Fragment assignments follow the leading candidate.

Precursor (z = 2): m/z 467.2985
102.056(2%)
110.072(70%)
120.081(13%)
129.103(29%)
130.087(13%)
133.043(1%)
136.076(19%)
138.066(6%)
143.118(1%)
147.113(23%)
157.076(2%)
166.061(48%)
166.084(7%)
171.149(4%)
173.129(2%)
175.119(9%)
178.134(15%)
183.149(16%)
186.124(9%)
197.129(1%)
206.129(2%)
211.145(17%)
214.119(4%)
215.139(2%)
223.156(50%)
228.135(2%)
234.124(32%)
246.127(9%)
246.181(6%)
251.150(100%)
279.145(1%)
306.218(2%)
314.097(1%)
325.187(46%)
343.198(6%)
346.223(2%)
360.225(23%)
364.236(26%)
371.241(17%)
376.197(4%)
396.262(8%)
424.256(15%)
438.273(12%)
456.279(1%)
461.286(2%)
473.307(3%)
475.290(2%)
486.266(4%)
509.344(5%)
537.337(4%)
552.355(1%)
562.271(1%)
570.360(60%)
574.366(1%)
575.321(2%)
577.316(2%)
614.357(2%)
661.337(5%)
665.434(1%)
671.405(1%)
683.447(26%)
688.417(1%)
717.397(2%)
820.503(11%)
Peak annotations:
y1 147.113
y2 246.181
y3 360.225
y4 473.307
y5 570.360
y6 683.447
y7 820.503
b2 251.150
b3 364.236
b4 461.286
b5 574.366
b6 688.417
y1-H2O 129.103
y1-NH3 130.087
y3-NH3 343.198
y4-NH3 456.279
b3-H2O 346.223
a2 223.156
int. LP-CO 183.149
int. NV-CO 186.124
int. LP 211.145
int. NV 214.119
int. IN 228.135
int. PIN 325.187
int. PINV 424.256
int. LPIN 438.273
H immonium 110.072
Sequence: IHLPINVK (99%)
PTMs: none | Monoisotopic mass: 932.5807 Da | Precursor error: +1.8 ppm | Bond coverage: 7 of 7 | From protein: Trypsin domain-containing protein (TPE_2799, S6A5D3) | Residues: 512-519 | Precursor neutral mass: 932.582 Da

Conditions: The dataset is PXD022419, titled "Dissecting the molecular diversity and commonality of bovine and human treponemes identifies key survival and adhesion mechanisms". Protease for the digest: trypsin. The instrument used was Q Exactive.